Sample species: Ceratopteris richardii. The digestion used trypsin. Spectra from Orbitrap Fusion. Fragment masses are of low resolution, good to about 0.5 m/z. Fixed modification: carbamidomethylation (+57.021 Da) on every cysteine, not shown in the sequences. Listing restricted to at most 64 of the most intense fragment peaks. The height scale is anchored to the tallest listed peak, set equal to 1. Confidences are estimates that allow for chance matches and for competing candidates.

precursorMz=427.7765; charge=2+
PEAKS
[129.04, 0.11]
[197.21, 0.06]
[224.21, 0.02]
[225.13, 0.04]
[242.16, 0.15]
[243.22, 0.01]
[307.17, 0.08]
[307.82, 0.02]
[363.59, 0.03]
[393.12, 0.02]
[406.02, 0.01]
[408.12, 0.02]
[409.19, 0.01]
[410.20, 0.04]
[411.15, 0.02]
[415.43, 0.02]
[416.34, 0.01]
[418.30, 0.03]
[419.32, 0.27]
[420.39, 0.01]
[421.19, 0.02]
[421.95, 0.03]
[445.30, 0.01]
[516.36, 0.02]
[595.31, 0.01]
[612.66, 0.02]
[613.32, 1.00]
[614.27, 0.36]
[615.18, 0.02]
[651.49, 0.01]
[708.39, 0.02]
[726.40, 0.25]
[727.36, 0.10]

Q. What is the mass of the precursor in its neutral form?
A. With 1.00728 as the proton mass, (m/z − 1.00728) × 2 = 853.538 Da.

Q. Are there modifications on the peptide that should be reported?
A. No, none.

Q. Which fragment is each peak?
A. y1-H2O = 129.04, b2-H2O = 224.21, b2-NH3 = 225.13, b2 = 242.16, y7++ = 307.17, y8++ = 363.59, b4-NH3 = 393.12, b4 = 410.20, y7 = 613.32, y7 iso1 = 614.27, y8 = 726.40, y8 iso1 = 727.36

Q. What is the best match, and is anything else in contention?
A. KLPAGALGK
Posterior probability: 0.99
Other possibilities: none